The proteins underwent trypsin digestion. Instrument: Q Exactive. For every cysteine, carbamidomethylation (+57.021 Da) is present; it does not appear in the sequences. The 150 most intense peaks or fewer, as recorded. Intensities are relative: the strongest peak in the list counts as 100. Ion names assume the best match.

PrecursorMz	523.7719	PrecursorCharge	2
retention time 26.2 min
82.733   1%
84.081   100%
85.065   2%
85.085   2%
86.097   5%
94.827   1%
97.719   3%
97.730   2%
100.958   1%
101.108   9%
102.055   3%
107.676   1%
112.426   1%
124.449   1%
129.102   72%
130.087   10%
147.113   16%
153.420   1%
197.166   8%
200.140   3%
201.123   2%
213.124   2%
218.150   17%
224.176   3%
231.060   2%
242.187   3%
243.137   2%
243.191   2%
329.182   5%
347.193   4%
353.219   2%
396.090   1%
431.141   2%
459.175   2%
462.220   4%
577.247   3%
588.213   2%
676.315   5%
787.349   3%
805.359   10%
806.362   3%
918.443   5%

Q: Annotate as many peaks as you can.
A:
147.113	y1+
218.150	y2+
347.193	y3+
462.220	y4+
577.247	y5+
676.315	y6+
805.359	y7+
918.443	y8+
242.187	b2+
129.102	y1-H2O+
130.087	y1-NH3+
200.140	y2-H2O+
201.123	y2-NH3+
329.182	y3-H2O+
787.349	y7-H2O+
224.176	b2-H2O+
353.219	b3-H2O+
101.108	a1+
431.141	DDEA internal
459.175	EVDD internal
84.081	Imm-K-NH3
86.097	Imm-L/I
102.055	Imm-E
85.085	Imm-K-NH3 isotope
806.362	y7+ isotope

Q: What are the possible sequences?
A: KLEVDDEAK, probability 99%

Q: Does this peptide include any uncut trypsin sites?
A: Missed cleavages: 1; C-terminal to K1.

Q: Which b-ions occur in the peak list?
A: b2.

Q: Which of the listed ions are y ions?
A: y1, y2, y3, y4, y5, y6, y7 and y8.

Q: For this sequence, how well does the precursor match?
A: That is an error of +0.1 ppm, since the calculated m/z is 523.7719.